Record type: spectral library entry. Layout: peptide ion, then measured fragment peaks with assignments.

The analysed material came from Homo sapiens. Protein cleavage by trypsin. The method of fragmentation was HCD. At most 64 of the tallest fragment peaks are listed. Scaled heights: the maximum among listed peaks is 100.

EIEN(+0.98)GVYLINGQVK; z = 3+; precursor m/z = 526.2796
136.076 -> 100 = Y immonium
545.307 -> 73 = y5
658.389 -> 70 = y6
609.287 -> 44
197.129 -> 41
559.248 -> 40
147.113 -> 39 = y1
120.081 -> 37
102.056 -> 31 = a1
129.103 -> 31 = y1-H2O
672.334 -> 30
322.672 -> 29
857.412 -> 28
294.181 -> 26
215.140 -> 26 = a2
431.262 -> 24 = y4
771.469 -> 24 = y7
159.092 -> 22
538.254 -> 21
300.130 -> 21 = int(NGQ)
130.087 -> 20 = y1-NH3
355.162 -> 20
201.124 -> 20
150.059 -> 19
836.416 -> 18
743.376 -> 17
643.293 -> 16 = b6
225.124 -> 15 = b2-H2O
130.065 -> 15
186.088 -> 15
280.128 -> 15
722.371 -> 15
528.282 -> 13 = y5-NH3
806.350 -> 13 = b7
383.154 -> 13
246.182 -> 13 = y2
229.119 -> 12
302.098 -> 12 = int(EN(+0.98)G)
228.135 -> 11
131.082 -> 11
129.066 -> 11
625.281 -> 10 = b6-H2O
665.823 -> 10
819.385 -> 10
249.160 -> 10
245.076 -> 9
373.172 -> 9
114.055 -> 9
934.523 -> 9 = y8
243.134 -> 9 = b2
247.111 -> 9
263.141 -> 9
199.181 -> 9
283.103 -> 9
101.071 -> 9 = Q immonium
358.189 -> 8
435.188 -> 8 = int(N(+0.98)GVY)
284.088 -> 8 = int(EN(+0.98)G-H2O)
771.307 -> 8
363.183 -> 8
277.154 -> 8
399.198 -> 8 = int(NGQV)
159.076 -> 8
244.131 -> 8
Reliability: very high, 99%